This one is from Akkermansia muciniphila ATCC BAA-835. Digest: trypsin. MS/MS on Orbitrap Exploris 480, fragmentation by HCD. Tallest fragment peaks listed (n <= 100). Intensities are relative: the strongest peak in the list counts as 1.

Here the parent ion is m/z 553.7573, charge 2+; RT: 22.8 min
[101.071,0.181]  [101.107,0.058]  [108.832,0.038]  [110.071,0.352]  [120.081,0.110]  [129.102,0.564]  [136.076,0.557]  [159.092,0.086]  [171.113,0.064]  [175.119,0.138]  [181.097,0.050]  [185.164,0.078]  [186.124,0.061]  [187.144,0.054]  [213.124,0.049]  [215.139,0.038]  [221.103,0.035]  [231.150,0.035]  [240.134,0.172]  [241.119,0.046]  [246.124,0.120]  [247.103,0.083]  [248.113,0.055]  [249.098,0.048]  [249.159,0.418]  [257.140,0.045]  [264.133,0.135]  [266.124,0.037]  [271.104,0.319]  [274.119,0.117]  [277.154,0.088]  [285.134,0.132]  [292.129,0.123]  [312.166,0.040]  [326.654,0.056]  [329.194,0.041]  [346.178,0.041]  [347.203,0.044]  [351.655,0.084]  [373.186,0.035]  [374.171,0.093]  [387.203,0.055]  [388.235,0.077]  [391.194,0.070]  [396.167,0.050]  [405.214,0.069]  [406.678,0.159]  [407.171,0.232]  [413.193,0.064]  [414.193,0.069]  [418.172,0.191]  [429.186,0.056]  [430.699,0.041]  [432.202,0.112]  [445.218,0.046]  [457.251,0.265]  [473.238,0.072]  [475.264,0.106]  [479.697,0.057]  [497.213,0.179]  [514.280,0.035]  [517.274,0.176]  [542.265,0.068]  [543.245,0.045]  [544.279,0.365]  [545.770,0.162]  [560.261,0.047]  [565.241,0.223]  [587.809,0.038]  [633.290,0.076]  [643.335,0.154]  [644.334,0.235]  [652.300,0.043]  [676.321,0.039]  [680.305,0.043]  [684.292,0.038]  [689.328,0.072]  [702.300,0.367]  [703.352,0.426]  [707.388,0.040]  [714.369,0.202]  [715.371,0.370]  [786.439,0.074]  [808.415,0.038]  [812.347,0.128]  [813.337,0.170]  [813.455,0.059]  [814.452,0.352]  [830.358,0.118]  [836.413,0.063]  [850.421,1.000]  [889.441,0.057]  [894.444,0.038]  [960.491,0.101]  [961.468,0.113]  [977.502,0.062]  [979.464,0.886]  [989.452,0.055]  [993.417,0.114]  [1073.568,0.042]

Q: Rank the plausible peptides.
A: LYQHFFHD
Confidence: confident, 99%

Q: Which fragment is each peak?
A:
101.071 imm(Q)
110.071 imm(H)
120.081 imm(F)
136.076 imm(Y)
249.159 a2
271.104 y2
274.119 y4-H2O^2
277.154 b2
351.655 y5^2
387.203 b3-H2O
405.214 b3
406.678 y6-H2O^2
407.171 y6-NH3^2
413.193 QHF internal
418.172 y3
429.186 YQH internal
432.202 HFF internal
497.213 y7^2
514.280 a4
542.265 b4
560.261 QHFF internal
565.241 y4
684.292 y5-H2O
702.300 y5
808.415 a6
812.347 y6-H2O
813.337 y6-NH3
830.358 y6
836.413 b6
993.417 y7
Likely co-fragmented peptide: QYVAWGAGPR, charge 2, m/z 552.78; its peaks: y1 175.119, b2 292.129, y3 329.194, y5 457.251, y6 643.335, y7 714.369